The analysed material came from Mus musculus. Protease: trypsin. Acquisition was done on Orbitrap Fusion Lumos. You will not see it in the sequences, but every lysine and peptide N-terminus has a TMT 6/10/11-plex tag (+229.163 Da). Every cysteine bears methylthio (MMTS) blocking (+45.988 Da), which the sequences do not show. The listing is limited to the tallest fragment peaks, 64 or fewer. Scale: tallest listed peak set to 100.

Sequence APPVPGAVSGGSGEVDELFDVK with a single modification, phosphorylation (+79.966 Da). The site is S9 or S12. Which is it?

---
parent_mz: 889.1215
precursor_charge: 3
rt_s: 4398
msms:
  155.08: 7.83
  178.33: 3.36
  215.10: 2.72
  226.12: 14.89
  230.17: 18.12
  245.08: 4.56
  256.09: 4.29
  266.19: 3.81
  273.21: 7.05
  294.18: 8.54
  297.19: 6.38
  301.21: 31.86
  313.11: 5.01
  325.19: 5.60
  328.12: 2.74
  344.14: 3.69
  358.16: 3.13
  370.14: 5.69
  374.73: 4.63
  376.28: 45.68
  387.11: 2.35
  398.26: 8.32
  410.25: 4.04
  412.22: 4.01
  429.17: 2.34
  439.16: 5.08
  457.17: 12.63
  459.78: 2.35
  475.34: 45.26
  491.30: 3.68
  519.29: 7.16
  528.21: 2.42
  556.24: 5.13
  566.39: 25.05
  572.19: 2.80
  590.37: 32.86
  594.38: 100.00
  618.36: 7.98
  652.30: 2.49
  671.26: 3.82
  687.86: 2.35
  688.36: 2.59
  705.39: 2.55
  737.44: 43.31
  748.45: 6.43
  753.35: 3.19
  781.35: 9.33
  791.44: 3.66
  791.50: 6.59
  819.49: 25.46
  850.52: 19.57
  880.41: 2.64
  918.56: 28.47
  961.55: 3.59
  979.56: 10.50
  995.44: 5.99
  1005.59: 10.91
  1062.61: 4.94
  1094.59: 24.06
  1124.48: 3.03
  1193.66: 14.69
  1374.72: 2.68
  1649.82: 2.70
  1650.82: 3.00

The fragment evidence, b_9 at 1005.59 and b_10 at 1062.61, agrees with S12 but not with S9. S12 carries the modification: APPVPGAVSGGS(+79.97)GEVDELFDVK.

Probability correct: 99%
Fragment matches: 376.28 = y_1, 475.34 = y_2, 590.37 = y_3, 737.44 = y_4, 850.52 = y_5, 979.56 = y_6, 1094.59 = y_7, 1193.66 = y_8, 301.21 = b_1, 398.26 = b_2, 594.38 = b_4, 748.45 = b_6, 819.49 = b_7, 918.56 = b_8, 1005.59 = b_9, 1062.61 = b_10, 961.55 = y_6-H2O, 1649.82 = y_14-H3PO4, 1374.72 = b_14-H3PO4, 273.21 = a_1, 566.39 = a_4, 791.50 = a_7, 155.08 = int PG, 215.10 = int VD, 226.12 = int PGA, 245.08 = int DE, 294.18 = int PPV, 325.19 = int VPGA, 344.14 = int EVD, 358.16 = int DEL, 412.22 = int PGAVS, 519.29 = int PPVPGA, 230.17 = cleaved tag, 1650.82 = y_14-H3PO4 M+1